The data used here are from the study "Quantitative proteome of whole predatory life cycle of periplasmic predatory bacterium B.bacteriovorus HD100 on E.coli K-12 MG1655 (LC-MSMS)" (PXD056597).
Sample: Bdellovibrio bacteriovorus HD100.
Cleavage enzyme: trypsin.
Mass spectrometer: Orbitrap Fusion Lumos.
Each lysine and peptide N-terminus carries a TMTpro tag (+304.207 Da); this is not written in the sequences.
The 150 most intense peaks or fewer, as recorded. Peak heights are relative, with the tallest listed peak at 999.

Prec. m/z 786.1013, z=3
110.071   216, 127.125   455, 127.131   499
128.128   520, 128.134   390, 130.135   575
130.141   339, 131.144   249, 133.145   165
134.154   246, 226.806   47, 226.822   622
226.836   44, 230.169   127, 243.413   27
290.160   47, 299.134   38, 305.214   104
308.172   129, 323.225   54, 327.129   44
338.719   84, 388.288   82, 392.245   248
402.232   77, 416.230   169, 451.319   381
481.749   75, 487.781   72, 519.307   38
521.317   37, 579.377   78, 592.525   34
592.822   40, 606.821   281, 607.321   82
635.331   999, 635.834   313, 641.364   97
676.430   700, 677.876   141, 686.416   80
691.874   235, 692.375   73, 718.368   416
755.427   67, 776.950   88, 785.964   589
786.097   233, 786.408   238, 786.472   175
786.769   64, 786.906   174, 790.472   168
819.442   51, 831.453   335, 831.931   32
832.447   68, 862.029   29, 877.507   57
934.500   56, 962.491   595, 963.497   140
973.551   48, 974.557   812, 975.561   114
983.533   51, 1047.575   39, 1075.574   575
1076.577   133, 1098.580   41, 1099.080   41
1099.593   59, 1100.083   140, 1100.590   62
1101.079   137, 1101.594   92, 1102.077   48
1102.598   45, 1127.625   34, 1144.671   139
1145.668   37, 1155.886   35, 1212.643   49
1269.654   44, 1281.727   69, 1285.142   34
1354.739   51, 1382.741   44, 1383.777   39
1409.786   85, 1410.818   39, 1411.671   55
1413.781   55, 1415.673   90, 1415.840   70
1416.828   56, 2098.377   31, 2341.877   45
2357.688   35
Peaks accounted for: 451.319 -> y1 +K, 579.377 -> y2 +Q, 676.430 -> y3 +P, 338.719 -> y3^2, 790.472 -> y4 +N, 877.507 -> y5 +S, 974.557 -> y6 +P, 487.781 -> y6^2, 1144.671 -> y8 +GL, 1281.727 -> y9 +H, 641.364 -> y9^2, 934.500 -> y15^2, 392.245 -> b1 +S, 718.368 -> b5, 831.453 -> b6 +I, 962.491 -> b7 +M, 1075.574 -> b8 +I, 1212.643 -> b9 +H, 606.821 -> b9^2, 1269.654 -> b10 +G, 635.331 -> b10^2, 1382.741 -> b11 +L, 691.874 -> b11^2, 831.931 -> b14-18^2, 1047.575 -> a8, 1354.739 -> a11, 786.097 -> prec^3, 299.134 -> internal-PSN, 308.172 -> internal-IHG, 327.129 -> internal-PGGD, 110.071 -> imm(H), 305.214 -> whole tag, 127.125 -> tag reporter, 127.131 -> tag reporter, 128.128 -> tag reporter, 128.134 -> tag reporter, 130.135 -> tag reporter, 130.141 -> tag reporter, 131.144 -> tag reporter, 133.145 -> tag reporter, 134.154 -> tag reporter, 607.321 -> b9^2 iso1, 635.834 -> b10^2 iso1, 692.375 -> b11^2 iso1, 963.497 -> b7 iso1, 975.561 -> y6 iso1, 1076.577 -> b8 iso1, 1145.668 -> y8 iso1
Top hit: SPGGDIMIHGLPSNPQK [high]
Mods: only the fixed ones
Monoisotopic mass: 2355.2866 Da
Precursor error: -1.9 ppm
Share of listed intensity explained: 71%
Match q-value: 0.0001
From protein: L,D-TPase catalytic domain-containing protein (Bd0553, Q6MQC2)
Species: Bdellovibrio bacteriovorus
Neutral mass: 2355.282 Da
Order taken from the database: G3-D5